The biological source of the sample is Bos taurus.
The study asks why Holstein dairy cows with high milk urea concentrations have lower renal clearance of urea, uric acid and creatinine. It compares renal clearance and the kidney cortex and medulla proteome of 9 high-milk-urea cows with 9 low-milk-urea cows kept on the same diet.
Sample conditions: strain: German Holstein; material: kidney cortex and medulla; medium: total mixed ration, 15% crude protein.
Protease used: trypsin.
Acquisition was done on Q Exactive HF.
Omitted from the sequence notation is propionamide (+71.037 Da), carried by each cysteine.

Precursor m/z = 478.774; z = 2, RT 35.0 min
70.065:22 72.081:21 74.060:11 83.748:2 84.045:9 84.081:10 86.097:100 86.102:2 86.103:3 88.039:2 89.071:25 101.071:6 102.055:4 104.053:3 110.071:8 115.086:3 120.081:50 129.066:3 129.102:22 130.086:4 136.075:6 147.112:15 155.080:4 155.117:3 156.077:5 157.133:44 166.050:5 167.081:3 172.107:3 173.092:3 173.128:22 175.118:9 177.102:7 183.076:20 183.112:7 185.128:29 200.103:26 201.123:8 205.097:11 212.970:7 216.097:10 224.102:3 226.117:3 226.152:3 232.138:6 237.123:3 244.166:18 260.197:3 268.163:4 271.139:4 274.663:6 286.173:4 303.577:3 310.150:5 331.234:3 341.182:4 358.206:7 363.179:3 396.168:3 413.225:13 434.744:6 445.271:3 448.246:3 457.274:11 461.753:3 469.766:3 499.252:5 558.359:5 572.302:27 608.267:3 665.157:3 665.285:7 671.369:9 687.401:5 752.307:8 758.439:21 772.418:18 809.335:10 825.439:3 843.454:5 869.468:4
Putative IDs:
#1 LATVDVNPK (confidence 0.99)
Matched intensity: 56% | Bond coverage: 8 of 8 | From protein: Methanethiol oxidase (SELENBP1, Q2KJ32) | Measured neutral mass: 955.533 Da | Residues whose order the peaks leave open: none
Fragment annotation:
mz,ion
147.112,y1
244.166,y2
358.206,y3
457.274,y4
572.302,y5
671.369,y6
772.418,y7
843.454,y8
185.128,b2
286.173,b3
129.102,y1-18
130.086,y1-17
226.152,y2-18
341.182,y3-17
825.439,y8-18
413.225,y8-18^2
268.163,b3-18
157.133,a2
469.766,prec-18^2
155.080,AT-18 internal
173.092,AT internal
173.128,TV-28 internal
183.112,TV-18 internal
201.123,TV internal
70.065,P immonium
72.081,V immonium
74.060,T immonium
84.081,K-17 immonium
86.097,L/I immonium
88.039,D immonium